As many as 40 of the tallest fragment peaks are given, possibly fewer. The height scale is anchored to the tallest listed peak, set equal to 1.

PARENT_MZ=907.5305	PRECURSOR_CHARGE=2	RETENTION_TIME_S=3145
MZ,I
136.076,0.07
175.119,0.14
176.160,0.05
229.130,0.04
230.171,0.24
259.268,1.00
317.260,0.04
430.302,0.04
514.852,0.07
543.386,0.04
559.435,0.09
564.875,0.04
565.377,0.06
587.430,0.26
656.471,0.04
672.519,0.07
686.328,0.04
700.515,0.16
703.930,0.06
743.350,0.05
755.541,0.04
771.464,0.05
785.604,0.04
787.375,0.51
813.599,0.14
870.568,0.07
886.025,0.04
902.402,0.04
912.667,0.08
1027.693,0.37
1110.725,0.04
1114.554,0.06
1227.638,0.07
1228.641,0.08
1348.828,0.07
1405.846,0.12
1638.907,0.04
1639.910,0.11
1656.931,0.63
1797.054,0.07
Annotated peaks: 175.119 (y1), 686.328 (y6), 787.375 (y7), 902.402 (y8), 1114.554 (y10), 1227.638 (y11), 587.430 (b1), 700.515 (b2), 813.599 (b3), 912.667 (b4), 1027.693 (b5), 564.875 (b6++), 1348.828 (b8), 1405.846 (b9), 229.130 (y2-NH3), 1110.725 (b6-H2O), 559.435 (a1), 672.519 (a2), 785.604 (a3), 136.076 (imm Y), 230.171 (cleaved tag), 1228.641 (y11 13C)
Assignment: [+229.1629]-K[+229.1629]IIVDTYGGYAR (prob. 0.99)
Elemental formula: C78[13C]8H138N18[15N]2O22 | Calculated mass: 1813.0504 Da | Mass error: -2.2 ppm | Cleavages seen: 9 of 11 | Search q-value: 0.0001 | Protein's organism: Bacillus subtilis | Neutral mass: 1813.046 Da | Residues whose order the peaks leave open: Y7-G8, Y10-A11

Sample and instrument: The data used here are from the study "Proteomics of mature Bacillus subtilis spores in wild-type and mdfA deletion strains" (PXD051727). The sample derives from Bacillus subtilis PY79. Recorded for this sample: strain: PY79; material: mature spores; extract: high pH reversed-phase peptide fraction; fraction: 6. The peptides result from digestion with trypsin. Acquisition was done on Orbitrap Fusion.